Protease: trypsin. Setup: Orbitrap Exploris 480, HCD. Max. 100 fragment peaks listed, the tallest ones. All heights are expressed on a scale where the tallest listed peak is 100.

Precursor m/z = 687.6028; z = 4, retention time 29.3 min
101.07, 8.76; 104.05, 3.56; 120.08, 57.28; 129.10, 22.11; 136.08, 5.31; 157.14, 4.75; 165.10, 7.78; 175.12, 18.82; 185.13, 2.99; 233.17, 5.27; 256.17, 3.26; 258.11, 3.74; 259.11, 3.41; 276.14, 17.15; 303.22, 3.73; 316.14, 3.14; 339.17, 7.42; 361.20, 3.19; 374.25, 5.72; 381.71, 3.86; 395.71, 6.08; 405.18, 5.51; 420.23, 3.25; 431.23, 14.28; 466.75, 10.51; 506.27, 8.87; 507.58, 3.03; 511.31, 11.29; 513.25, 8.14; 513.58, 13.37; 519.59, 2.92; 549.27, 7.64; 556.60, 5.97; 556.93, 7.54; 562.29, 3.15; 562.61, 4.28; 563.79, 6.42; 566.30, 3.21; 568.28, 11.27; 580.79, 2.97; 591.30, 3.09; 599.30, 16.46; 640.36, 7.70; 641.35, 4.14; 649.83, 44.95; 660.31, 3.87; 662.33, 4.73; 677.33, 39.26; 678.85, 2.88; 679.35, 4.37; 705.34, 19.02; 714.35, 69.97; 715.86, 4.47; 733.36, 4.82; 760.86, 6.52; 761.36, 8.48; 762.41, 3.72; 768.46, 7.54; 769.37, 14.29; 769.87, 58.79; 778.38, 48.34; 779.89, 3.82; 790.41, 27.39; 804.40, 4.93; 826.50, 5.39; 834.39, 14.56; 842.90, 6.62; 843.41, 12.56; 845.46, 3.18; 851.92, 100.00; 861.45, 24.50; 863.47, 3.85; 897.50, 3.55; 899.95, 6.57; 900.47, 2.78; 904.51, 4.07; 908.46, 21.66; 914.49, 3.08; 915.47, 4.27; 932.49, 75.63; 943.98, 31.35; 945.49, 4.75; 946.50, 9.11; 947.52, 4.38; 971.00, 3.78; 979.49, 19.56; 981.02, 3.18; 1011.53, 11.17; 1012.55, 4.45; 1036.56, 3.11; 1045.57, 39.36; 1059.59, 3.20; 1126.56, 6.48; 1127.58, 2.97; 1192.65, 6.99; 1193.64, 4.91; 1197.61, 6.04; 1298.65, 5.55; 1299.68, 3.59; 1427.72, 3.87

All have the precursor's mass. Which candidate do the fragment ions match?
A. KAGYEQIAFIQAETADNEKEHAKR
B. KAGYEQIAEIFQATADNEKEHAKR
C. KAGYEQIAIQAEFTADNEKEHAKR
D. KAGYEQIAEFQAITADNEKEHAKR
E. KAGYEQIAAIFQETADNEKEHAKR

KAGYEQIAAIFQETADNEKEHAKR, labeled E. Matching b and y ions: 26 for A, 25 for B, 25 for C, 25 for D and 34 for E.

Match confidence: very strong, 99%
Peak identities: 101.07 imm Q, 120.08 b3-18(2+), 136.08 imm Y, 157.14 internal IA-28, 175.12 y1, 185.13 internal IA, 256.17 internal IAA, 258.11 internal EQ, 276.14 internal FQ, 303.22 y2, 339.17 b6(2+), 374.25 y3, 395.71 b7(2+), 405.18 internal FQE, 420.23 b4, 431.23 b8(2+), 466.75 b9(2+), 506.27 y8(2+), 511.31 y4, 549.27 b5, 563.79 y9(2+), 568.28 y14(3+), 599.30 y10(2+), 640.36 y5, 649.83 y11(2+), 677.33 b6, 705.34 y12-18(2+), 714.35 y12(2+), 768.46 y6, 769.37 y13-18(2+), 769.87 y13-17(2+), 778.38 y13(2+), 790.41 b7, 842.90 y14-18(2+), 843.41 y14-17(2+), 851.92 y14(2+), 861.45 b8, 897.50 y7, 899.95 y15-17(2+), 908.46 y15(2+), 914.49 b9-18, 915.47 b9-17, 932.49 b9, 943.98 y16(2+), 979.49 y17(2+), 1011.53 y8, 1045.57 b10, 1126.56 y9, 1192.65 b11, 1197.61 y10, 1298.65 y11